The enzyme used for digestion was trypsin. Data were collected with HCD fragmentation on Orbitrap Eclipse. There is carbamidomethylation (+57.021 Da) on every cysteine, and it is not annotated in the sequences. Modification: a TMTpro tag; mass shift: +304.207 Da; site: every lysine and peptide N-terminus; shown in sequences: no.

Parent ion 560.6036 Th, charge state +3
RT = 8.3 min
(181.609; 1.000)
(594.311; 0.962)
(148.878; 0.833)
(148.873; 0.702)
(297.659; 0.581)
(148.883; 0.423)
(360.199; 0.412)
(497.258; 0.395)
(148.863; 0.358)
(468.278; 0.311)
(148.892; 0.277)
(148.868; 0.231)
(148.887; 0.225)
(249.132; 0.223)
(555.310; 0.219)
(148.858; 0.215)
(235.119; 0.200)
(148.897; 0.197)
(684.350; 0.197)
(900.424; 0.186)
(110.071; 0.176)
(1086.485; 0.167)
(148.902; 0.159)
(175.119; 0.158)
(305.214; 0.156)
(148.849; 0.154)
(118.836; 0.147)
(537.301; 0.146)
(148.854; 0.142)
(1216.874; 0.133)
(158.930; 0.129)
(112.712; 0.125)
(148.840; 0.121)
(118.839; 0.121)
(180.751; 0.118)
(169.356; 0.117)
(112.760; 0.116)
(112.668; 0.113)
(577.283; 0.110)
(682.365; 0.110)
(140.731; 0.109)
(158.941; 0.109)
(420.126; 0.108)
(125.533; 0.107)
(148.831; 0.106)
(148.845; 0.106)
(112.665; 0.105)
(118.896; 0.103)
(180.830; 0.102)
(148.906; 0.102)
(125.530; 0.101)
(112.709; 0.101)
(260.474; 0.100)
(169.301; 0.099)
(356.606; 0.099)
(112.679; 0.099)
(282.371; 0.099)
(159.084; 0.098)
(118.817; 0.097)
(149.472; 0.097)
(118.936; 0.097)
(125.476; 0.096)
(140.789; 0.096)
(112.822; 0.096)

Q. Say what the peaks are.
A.
y5	594.311
y5++	297.659
y3	360.199
y4	497.258
b1	468.278
y4++	249.132
b2	555.310
b3	684.350
b5	900.424
immonium H	110.071
b7	1086.485
y1	175.119
whole tag	305.214
b2-H2O	537.301
y5-NH3	577.283

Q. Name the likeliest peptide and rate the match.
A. YSETDADPHNAR - firm

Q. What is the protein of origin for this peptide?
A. Stearoyl-CoA desaturase 5 (SCD5, Q86SK9), residues 137 to 148.

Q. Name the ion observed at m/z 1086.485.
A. m/z 1086.485: b7, the first 7 residues (YSETDAD), charge 1+.

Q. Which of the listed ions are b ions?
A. b1, b2, b3, b5 and b7.

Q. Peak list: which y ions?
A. y1, y3, y4 and y5.